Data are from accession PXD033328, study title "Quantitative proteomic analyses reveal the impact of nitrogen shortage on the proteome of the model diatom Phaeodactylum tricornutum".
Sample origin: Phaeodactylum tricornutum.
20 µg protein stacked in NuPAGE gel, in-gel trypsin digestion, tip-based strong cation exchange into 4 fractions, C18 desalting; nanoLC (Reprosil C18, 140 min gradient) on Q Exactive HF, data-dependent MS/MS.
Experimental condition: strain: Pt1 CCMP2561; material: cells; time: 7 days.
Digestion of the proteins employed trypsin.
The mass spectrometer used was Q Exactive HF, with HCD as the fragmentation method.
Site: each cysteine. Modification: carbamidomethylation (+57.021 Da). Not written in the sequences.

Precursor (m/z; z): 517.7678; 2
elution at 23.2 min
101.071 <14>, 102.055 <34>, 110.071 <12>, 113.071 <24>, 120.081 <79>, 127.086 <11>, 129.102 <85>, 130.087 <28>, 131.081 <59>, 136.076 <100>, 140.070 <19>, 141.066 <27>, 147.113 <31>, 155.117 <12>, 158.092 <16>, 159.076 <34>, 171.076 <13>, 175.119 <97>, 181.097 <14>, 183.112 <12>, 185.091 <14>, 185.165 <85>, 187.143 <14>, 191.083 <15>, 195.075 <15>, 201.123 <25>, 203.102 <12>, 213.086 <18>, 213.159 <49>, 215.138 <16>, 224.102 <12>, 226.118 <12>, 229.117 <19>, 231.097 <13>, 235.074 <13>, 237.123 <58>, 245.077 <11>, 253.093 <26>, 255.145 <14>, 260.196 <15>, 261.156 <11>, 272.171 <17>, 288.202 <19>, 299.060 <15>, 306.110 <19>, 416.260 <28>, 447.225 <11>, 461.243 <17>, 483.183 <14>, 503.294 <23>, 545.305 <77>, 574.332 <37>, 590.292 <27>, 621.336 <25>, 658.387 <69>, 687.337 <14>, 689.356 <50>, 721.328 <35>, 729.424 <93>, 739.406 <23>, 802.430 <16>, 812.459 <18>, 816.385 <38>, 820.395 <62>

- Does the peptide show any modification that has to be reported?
  Yes, it carries oxidation on M3.

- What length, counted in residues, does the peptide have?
  Residues: 9.

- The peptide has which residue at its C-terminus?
  Arginine [R].

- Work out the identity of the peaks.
  y1 175.12, y2 288.20, y3 416.26, y4 545.31, y5 658.39, y6 729.42, b2 159.08, b3 306.11, y1-NH3 158.09, y7-CH4SO 812.46, b2-H2O 141.07, a2 131.08, Q immonium 101.07, E immonium 102.06

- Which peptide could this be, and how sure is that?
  {"ASM[Oxidation]ALEQLR": 0.99}

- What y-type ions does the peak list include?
  y1, y2, y3, y4, y5 and y6.

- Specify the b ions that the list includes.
  b2 and b3.

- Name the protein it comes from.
  V-type proton ATPase subunit C (PHATRDRAFT_55482, B7FTS7), residues 338 to 346.